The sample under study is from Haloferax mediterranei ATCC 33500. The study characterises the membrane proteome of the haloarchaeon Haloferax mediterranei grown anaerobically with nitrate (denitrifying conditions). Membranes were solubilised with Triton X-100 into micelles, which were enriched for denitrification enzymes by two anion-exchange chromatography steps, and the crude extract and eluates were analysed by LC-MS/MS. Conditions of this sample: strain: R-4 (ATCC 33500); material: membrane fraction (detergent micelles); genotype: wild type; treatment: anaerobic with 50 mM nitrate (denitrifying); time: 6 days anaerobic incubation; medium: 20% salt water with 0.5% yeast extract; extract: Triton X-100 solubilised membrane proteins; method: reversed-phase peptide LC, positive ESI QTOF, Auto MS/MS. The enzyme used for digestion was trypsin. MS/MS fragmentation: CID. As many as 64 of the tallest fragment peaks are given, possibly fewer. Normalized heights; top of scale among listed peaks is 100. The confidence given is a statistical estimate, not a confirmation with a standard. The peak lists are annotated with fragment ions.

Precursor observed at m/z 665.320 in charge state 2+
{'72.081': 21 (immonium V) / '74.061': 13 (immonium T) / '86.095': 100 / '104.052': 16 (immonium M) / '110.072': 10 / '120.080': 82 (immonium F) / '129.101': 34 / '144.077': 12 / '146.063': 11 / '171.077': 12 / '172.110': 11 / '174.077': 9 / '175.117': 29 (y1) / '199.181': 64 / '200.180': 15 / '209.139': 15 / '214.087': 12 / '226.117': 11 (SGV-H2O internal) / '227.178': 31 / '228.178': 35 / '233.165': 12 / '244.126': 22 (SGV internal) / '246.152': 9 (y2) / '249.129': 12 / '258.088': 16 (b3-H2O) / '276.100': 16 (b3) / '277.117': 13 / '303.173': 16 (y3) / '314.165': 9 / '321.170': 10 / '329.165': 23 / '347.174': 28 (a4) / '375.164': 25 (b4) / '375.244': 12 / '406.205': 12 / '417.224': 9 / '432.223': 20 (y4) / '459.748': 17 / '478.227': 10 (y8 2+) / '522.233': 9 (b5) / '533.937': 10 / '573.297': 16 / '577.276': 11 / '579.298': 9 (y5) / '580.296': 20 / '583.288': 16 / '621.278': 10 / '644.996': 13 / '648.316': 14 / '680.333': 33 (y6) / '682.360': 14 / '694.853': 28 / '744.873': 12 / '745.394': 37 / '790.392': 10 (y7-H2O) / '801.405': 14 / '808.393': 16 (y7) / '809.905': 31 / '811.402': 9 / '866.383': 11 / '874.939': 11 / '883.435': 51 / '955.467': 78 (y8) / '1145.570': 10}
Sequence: MSGVFQTFEGAR 0.99
Modifications: none
Protein match: Cytochrome Fbr (hcpG, I3R3Y9)
Protein positions: 609-620
Organism: Haloferax mediterranei